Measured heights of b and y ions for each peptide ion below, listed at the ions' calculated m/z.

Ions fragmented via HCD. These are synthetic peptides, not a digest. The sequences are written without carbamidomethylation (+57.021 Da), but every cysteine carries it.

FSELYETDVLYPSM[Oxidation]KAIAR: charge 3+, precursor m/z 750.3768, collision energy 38
[175.119,172] y1
[235.108,327] b2
[246.156,76] y2
[359.240,36] y3
[364.150,292] b3
[396.723,25] y7 2+
[430.277,184] y4
[445.250,331] y8 2+
[477.234,64] b4
[526.781,94] y9 2+
[558.372,126] y5
[705.408,38] y6
[792.440,82] y7
[889.492,999] y8
[1052.556,350] y9
[1165.640,199] y10
[1264.708,31] y11
[1379.735,30] y12
[1480.783,28] y13

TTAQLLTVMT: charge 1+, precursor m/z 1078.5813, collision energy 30
[203.103,243] b2
[251.106,105] y2
[274.140,79] b3
[402.198,912] b4
[515.282,999] b5
[628.366,399] b6
[729.414,194] b7

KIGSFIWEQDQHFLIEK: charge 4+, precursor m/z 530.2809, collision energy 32
[147.113,438] y1
[242.186,80] b2
[276.155,282] y2
[299.208,35] b3
[386.240,58] b4
[389.239,150] y3
[416.739,32] b7 2+
[502.324,143] y4
[533.308,999] b5
[579.301,196] y9 2+
[626.312,65] y15 3+
[643.822,323] y10 2+
[646.392,468] b6
[649.392,171] y5
[736.862,571] y11 2+
[786.451,137] y6
[832.472,94] b7
[914.509,65] y7
[1029.536,113] y8
[1286.638,39] y10

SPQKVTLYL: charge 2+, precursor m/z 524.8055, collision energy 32
[132.102,640] y1
[185.092,155] b2
[295.165,999] y2
[313.151,99] b3
[321.184,57] b6 2+
[377.727,64] b7 2+
[441.246,213] b4
[459.258,17] b8 2+
[481.289,192] y8 2+
[509.297,32] y4
[540.314,280] b5
[608.365,49] y5
[641.362,408] b6
[754.446,943] b7
[864.519,73] y7
[917.509,227] b8

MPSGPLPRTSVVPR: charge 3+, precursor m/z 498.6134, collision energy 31
[175.119,14] y1
[229.101,27] b2
[272.172,14] y2
[316.133,24] b3
[371.240,6] y3
[373.154,7] b4
[456.275,69] y8 2+
[512.817,19] y9 2+
[557.341,5] y5
[561.343,133] y10 2+
[583.291,2] b6
[589.854,335] y11 2+
[611.834,3] b12 2+
[633.370,923] y12 2+
[658.388,15] y6
[681.896,999] y13 2+

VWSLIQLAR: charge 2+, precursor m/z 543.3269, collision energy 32
[175.119,42] y1
[244.153,1] y4 2+
[246.156,34] y2
[286.155,210] b2
[300.695,11] y5 2+
[357.237,3] y6 2+
[359.240,40] y3
[373.187,50] b3
[486.271,8] b4
[487.299,145] y4
[493.793,12] y8 2+
[599.355,3] b5
[600.383,202] y5
[713.467,143] y6
[800.499,999] y7
[840.498,3] b7
[986.578,72] y8